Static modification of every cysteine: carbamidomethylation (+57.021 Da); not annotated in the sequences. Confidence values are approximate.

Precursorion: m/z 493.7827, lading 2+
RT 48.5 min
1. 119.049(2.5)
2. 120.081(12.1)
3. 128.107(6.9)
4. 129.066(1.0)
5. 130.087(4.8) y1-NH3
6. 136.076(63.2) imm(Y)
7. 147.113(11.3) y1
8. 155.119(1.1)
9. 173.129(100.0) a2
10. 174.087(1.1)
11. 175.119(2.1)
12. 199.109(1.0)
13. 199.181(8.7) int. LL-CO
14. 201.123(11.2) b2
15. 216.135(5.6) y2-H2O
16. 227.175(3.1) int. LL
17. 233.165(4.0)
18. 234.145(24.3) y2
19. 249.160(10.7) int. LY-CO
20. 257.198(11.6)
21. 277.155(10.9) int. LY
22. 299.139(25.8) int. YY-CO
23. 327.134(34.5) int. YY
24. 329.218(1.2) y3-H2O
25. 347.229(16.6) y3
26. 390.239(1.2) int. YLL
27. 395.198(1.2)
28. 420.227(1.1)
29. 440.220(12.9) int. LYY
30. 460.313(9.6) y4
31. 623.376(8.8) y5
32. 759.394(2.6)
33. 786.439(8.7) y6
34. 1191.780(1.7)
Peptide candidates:
  SLYYLLSK [99%]
PTMs: none
Formula: C48H75N9O13
Monoisotopic mass: 985.5484 Da
Precursor error: +2.4 ppm
Share of listed intensity explained: 88%
Bonds covered: 6 of 7
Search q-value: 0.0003
Source protein: Probable cytosol aminopeptidase (pepA, S5ZYP5)
Protein positions: 467-474
Measured neutral mass: 985.551 Da

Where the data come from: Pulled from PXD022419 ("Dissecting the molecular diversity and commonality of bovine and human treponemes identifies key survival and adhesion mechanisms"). Recorded for this sample: organism: Treponema pedis; material: cell pellet. Digestion protease: trypsin. Analysis was carried out on Q Exactive.